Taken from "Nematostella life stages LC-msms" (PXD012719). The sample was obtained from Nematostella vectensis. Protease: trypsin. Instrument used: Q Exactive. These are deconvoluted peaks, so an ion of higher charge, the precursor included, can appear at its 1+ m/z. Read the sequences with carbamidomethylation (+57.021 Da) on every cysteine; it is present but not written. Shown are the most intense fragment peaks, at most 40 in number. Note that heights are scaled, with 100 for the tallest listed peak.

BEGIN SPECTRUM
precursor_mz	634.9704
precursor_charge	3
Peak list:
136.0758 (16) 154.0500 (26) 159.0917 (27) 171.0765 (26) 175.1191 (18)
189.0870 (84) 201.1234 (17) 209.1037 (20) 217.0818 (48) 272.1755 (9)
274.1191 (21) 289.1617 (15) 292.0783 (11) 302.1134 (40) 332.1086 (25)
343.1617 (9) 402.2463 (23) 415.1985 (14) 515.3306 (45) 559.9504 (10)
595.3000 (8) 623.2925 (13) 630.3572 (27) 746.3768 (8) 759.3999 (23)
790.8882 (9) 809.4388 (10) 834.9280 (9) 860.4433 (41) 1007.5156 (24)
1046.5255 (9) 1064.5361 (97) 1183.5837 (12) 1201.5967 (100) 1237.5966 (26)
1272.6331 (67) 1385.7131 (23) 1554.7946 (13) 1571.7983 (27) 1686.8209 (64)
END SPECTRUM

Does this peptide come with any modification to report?
The answer is no.

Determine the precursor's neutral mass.
By the relation M = (m/z − 1.00728) × 3, M is 1901.889 Da.

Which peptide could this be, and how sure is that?
SEDWIAHGFTEDLINR
Posterior probability: 0.99
Other contenders: none

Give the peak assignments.
1201.5967 y10; 1064.5361 y9; 189.0870 a2; 1272.6331 y11; 1686.8209 y14; 217.0818 b2; 515.3306 y4; 860.4433 y7; 302.1134 int. DW; 630.3572 y5; 159.0917 Imm-W; 1571.7983 y13; 332.1086 b3; 1007.5156 y8; 402.2463 y3; 1385.7131 y12; 759.3999 y6; 274.1191 int. DW-CO; 209.1037 int. AH; 175.1191 y1; 289.1617 y2; 415.1985 int. DWI; 1183.5837 y10-H2O; 1046.5255 y9-H2O